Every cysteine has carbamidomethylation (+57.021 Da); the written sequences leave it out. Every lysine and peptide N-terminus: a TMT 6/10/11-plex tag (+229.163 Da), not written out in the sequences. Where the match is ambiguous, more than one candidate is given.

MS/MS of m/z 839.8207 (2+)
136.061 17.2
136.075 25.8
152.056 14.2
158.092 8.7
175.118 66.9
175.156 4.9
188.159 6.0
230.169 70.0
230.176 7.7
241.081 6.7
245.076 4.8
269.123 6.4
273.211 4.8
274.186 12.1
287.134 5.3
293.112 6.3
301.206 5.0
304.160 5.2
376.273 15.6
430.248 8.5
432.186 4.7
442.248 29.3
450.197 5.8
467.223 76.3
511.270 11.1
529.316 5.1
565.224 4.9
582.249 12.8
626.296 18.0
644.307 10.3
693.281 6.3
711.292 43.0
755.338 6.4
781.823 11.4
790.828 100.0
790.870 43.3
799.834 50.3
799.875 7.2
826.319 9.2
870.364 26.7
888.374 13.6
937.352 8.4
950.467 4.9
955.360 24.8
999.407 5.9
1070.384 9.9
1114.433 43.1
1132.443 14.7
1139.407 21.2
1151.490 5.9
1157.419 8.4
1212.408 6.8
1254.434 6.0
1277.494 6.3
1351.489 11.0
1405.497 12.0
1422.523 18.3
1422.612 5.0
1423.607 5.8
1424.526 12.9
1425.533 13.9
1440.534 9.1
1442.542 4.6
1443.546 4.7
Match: PDS[+79.9663]DEDEDYER
Probability correct: 0.99
Runners-up: nothing close
Monoisotopic mass: 1677.6246 Da
Error: +1.3 ppm
Share of listed intensity explained: 64%
Backbone bonds with an ion: 9 of 10
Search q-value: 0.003
Protein's organism: Homo sapiens
Specificity: one end was not made by the enzyme
Order not fixed by the main ion series: P1-D2
Peak identities: 136.075 immonium Y | 158.092 y1-NH3 | 175.118 y1 | 230.169 whole tag | 245.076 int(DE) | 287.134 y2-NH3 | 293.112 int(YE) | 304.160 y2 | 442.248 b2 | 450.197 y3-NH3 | 467.223 y3 | 511.270 b3-H3PO4 | 565.224 y4-NH3 | 582.249 y4 | 626.296 b4-H3PO4 | 693.281 y5-H2O | 711.292 y5 | 755.338 b5-H3PO4 | 790.828 parent-H3PO4^2 | 826.319 y6 | 870.364 b6-H3PO4 | 937.352 y7-H2O | 955.360 y7 | 999.407 b7-H3PO4 | 1070.384 y8 | 1114.433 b8-H3PO4 | 1139.407 y9-H3PO4 | 1212.408 b8 | 1254.434 y10-H3PO4 | 1277.494 b9-H3PO4

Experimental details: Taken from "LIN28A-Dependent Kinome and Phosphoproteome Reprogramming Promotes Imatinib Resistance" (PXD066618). Source organism: Homo sapiens. Experimental condition: material: cells; medium: IMDM with GlutaMAX and 10% fetal bovine serum; extract: pSer/pThr phosphopeptides (Ti4+-IMAC). Enzyme: trypsin. Measured on Q Exactive Plus (HCD).